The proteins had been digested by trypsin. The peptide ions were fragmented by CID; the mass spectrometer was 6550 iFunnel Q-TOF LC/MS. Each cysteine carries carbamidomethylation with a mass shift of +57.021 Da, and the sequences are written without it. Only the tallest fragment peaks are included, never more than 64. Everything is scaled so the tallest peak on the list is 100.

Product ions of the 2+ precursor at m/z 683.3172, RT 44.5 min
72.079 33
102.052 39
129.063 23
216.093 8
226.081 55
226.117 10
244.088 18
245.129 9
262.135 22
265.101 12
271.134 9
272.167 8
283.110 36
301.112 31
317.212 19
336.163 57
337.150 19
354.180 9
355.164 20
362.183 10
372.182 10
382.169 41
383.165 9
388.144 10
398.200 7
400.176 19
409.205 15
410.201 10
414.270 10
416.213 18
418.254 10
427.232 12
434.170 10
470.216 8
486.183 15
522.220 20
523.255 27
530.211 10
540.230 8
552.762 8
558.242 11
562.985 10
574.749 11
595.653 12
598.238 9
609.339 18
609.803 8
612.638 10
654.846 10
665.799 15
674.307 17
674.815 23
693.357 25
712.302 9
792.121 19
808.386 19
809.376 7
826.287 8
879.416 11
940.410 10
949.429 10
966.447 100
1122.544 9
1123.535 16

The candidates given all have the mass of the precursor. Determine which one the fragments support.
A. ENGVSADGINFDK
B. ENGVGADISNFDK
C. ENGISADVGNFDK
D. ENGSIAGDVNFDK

Best fit: A
Count the b and y ions that match: 11 for A, 8 for B, 5 for C and 6 for D.

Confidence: firm
Ions assigned: {"262.135": "y2 +DK", "409.205": "y3 +F", "523.255": "y4 +N", "693.357": "y6 +GI", "808.386": "y7 +D", "879.416": "y8 +A", "966.447": "y9 +S", "1122.544": "y11 +GV", "244.088": "b2 +EN", "301.112": "b3 +G", "400.176": "b4 +V", "558.242": "b6 +SA", "949.429": "y9-NH3", "552.762": "y11-H2O^2", "609.803": "y12-H2O^2", "226.081": "b2-H2O", "382.169": "b4-H2O", "540.230": "b6-H2O", "712.302": "b8-H2O", "940.410": "b10-NH3", "216.093": "a2", "674.307": "parent-H2O^2", "674.815": "parent-NH3^2", "72.079": "imm V"}